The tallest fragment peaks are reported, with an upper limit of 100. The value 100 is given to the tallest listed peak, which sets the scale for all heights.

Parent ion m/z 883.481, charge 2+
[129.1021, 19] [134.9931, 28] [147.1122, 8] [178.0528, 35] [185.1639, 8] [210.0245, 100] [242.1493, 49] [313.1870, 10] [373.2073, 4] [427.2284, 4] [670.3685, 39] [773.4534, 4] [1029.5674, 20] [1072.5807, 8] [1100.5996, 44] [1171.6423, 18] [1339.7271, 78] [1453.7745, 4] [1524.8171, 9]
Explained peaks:
| m/z | ion |
|---|---|
| 773.4534 | y7+ |
| 1029.5674 | y9+ |
| 1100.5996 | y10+ |
| 1171.6423 | y11+ |
| 1339.7271 | y13+ |
| 670.3685 | y13++ |
| 1453.7745 | y14+ |
| 1524.8171 | y15+ |
| 242.1493 | b2+ |
| 313.1870 | b3+ |
| 427.2284 | b4+ |
Likeliest peptide: LQANPAAAQQAETLIAR
Confidence: strong, 90%
Modifications: none; Molecular formula: C75H128N24O25; Calculated mass: 1764.9482 Da; Explained intensity: 57%; Cleavages seen: 7 of 16; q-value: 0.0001; Organism: Pseudomonas putida; Measured neutral mass: 1764.947 Da

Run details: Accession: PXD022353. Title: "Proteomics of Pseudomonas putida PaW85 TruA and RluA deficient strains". The sample originates from Pseudomonas putida KT2440. Experimental condition: strain: PaW85 (KT2440 isogenic); material: whole cells; genotype: truA deletion; medium: M9 glucose + casamino acids; time: mid-log phase. Digested with trypsin. The peptides were measured on LTQ Orbitrap XL.